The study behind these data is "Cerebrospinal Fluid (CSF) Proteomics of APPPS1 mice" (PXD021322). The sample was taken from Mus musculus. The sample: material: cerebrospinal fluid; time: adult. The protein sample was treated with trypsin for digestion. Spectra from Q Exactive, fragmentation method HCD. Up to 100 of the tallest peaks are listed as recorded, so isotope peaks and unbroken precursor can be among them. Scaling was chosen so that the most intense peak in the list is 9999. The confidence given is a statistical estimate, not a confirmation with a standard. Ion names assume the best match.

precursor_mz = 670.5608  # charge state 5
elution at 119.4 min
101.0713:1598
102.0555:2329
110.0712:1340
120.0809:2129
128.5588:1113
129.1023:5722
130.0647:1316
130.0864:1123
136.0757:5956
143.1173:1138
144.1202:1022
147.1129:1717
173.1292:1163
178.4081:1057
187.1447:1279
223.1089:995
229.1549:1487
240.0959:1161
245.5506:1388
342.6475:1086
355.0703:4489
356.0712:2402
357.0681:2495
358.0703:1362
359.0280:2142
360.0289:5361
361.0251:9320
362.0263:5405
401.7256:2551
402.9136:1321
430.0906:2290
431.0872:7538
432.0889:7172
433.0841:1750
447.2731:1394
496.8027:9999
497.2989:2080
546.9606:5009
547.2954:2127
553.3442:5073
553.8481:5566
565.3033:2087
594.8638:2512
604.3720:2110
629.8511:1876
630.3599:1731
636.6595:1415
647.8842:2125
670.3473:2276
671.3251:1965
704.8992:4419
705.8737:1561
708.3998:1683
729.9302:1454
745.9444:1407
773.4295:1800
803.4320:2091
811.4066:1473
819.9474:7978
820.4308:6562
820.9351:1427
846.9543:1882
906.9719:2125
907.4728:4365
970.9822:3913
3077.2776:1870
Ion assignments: 147.1129 -> y1 | 187.1447 -> y3 2+ | 819.9474 -> y14 2+ | 546.9606 -> y14 3+ | 906.9719 -> y16 2+ | 447.2731 -> b8 2+ | 496.8027 -> b9 2+ | 553.3442 -> b10 2+ | 402.9136 -> b11 3+ | 704.8992 -> b13 2+ | 129.1023 -> y1-H2O | 130.0864 -> y1-NH3 | 594.8638 -> b11-H2O 2+ | 803.4320 -> b15-H2O 2+ | 846.9543 -> b16-H2O 2+ | 101.0713 -> imm(Q) | 102.0555 -> imm(E) | 547.2954 -> y14 3+ M+1 | 553.8481 -> b10 2+ M+1 | 907.4728 -> y16 2+ M+1
Leading candidate: RRPTPATLVLTSDQSSPEIDEDRIPNSLLK [0.90]
Modified residues: none | Theoretical neutral mass: 3347.7685 Da | Error: -0.3 ppm | Backbone bonds with an ion: 9 of 29 | Protein match: Protein phosphatase 1 regulatory subunit 1A (Ppp1r1a, Q9ERT9) | Position in protein: 32-61 | Species: Mus musculus